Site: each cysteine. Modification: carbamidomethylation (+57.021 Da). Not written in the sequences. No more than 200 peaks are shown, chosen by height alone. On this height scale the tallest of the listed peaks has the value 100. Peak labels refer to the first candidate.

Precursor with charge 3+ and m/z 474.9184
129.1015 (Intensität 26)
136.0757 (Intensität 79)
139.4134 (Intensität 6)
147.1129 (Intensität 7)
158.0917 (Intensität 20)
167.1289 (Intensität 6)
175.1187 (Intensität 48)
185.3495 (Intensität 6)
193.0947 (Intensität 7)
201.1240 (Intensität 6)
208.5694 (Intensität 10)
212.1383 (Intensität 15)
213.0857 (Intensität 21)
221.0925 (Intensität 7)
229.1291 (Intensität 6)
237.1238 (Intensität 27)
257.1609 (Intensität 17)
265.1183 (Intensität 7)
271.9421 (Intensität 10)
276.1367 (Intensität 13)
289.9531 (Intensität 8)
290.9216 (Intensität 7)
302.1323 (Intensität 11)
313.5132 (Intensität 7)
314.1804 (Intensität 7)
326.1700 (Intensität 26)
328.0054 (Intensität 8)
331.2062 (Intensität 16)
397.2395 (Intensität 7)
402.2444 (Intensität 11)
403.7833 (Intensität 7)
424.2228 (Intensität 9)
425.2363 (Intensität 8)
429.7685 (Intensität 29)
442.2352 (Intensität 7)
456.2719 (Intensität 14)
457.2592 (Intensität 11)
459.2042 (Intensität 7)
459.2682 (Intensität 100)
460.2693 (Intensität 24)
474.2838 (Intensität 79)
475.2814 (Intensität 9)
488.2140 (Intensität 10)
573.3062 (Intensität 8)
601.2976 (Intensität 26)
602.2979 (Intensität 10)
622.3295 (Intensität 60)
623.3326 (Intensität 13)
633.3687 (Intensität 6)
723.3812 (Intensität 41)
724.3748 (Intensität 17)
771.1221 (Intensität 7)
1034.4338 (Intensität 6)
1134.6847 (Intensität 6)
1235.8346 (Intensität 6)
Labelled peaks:
- 136.08: Y immonium
- 158.09: y1-NH3
- 175.12: y1
- 193.09: int YG-CO
- 201.12: int VT
- 212.14: b2-CH4SO
- 213.09: int PD
- 221.09: int YG
- 237.12: int TY-CO
- 257.16: y2-NH3
- 265.12: int TY
- 276.14: b2
- 314.18: y3-NH3
- 326.17: int PDI
- 331.21: y3
- 402.24: y4
- 425.24: int PDIV
- 442.24: y5-NH3
- 459.27: y5
- 460.27: y5 M+1
- 488.21: b4
- 573.31: a5
- 601.30: b5
- 602.30: b5 M+1
- 622.33: y6
- 623.33: y6 M+1
- 723.38: y7
Candidate peptides:
1. M[+15.9949]KPDIVTYGAGVR: 0.99
Molecular formula: C62H103N17O19S; Calculated monoisotopic mass: 1421.7337 Da; Intensity explained: 65%; Protein: Membrane-bound transcription factor site-1 protease (MBTPS1, Q14703); Location: 387-399; Stretches of unproven order: M1-K2, P3-D4, G11-V12

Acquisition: The sample was sourced from Homo sapiens. Conditions of this sample: treatment: bait MBTPS1 (S1P); extract: co-immunoprecipitation. The protease here was trypsin. Fragmentation by HCD; spectra measured on TripleTOF 5600.